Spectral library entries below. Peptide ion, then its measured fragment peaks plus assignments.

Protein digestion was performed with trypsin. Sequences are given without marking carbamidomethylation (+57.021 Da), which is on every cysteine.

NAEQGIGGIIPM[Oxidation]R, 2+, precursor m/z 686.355
(147.046;165)
(173.090;222)
(186.085;658) <b2>
(188.077;93)
(191.058;303)
(215.156;100)
(235.107;135)
(240.096;129) <int. EQ-H2O>
(258.109;102) <int. EQ>
(283.104;173)
(298.103;125) <b3-NH3>
(299.179;93)
(311.166;103)
(315.128;590) <b3>
(316.140;294)
(329.139;112)
(329.670;137)
(339.129;170)
(347.158;127)
(354.137;89)
(355.202;185)
(359.135;100)
(360.783;104)
(391.116;111)
(416.171;97)
(419.205;999) <y3>
(443.191;130) <b4>
(454.262;92)
(467.224;117)
(483.183;135) <b5-NH3>
(485.235;113)
(500.207;540) <b5>
(529.292;172) <y10++>
(532.286;192) <y4>
(532.753;92)
(577.285;97)
(588.062;95)
(595.272;86) <b6-H2O>
(596.269;122) <b6-NH3>
(597.280;119)
(613.295;220) <b6>
(620.829;105) <y12-NH3++>
(645.365;129) <y5>
(670.307;107) <b7>
(672.349;107)
(688.018;103)
(689.368;105)
(690.814;91)
(695.423;207)
(696.411;120)
(702.401;208) <y6>
(704.391;93)
(742.809;98)
(755.852;90)
(759.419;878) <y7>
(865.513;133)
(872.460;92)
(872.499;115) <y8>
(903.469;88)
(929.515;295) <y9>
(930.538;97)
(993.584;159) <y10-CH4SO>
(1057.576;267) <y10>
(1058.594;93)
Estimated probability: 95%